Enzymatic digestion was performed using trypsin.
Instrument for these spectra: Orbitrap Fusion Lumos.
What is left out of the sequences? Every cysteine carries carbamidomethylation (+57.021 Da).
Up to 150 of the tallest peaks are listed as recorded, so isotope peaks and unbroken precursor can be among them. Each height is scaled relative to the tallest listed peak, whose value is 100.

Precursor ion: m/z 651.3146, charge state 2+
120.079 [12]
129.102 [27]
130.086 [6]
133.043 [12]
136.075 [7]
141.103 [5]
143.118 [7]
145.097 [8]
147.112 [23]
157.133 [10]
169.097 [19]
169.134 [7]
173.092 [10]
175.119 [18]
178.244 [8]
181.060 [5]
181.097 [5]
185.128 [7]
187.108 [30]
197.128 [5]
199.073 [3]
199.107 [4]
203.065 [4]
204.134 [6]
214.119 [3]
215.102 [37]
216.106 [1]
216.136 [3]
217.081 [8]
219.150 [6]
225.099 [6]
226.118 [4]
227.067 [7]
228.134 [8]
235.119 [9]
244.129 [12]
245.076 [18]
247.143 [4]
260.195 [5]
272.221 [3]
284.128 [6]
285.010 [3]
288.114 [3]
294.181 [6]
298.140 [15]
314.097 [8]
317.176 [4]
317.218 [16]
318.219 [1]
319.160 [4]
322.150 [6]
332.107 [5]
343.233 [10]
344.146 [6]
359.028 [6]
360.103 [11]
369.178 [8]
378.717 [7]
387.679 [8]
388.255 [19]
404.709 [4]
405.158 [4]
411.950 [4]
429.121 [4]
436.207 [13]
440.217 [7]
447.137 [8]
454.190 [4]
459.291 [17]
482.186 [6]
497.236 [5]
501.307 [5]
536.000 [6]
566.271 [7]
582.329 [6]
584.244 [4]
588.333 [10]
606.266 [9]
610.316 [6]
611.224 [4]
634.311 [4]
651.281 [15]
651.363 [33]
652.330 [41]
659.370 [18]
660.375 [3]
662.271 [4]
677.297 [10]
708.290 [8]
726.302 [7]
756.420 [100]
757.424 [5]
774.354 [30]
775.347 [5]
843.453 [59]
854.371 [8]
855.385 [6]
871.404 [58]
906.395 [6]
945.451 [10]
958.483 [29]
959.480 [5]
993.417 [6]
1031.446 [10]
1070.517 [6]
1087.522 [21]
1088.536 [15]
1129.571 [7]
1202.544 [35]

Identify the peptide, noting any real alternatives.
VDEDSPAEAAGLK [0.99]

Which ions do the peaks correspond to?
129.102 y1-H2O; 130.086 y1-NH3; 147.112 y1; 187.108 a2; 215.102 b2; 216.106 b2 isotope; 260.195 y2; 298.140 int PAE; 314.097 int EDS-H2O; 317.218 y3; 318.219 y3 isotope; 332.107 int EDS; 344.146 b3; 360.103 int DED; 369.178 int PAEA; 378.717 y8++; 388.255 y4; 447.137 int DEDS; 459.291 y5; 497.236 int PAEAAG; 588.333 y6; 659.370 y7; 660.375 y7 isotope; 756.420 y8; 757.424 y8 isotope; 843.453 y9; 958.483 y10; 959.480 y10 isotope; 1087.522 y11; 1202.544 y12
Likely also present: PHSPFCPTCPPASCPSR (3+), giving 175.119 y1; 235.119 b2; 322.150 b3; 566.271 b5; 606.266 y5; 677.297 y6; 726.302 b6; 774.354 y7; 871.404 y8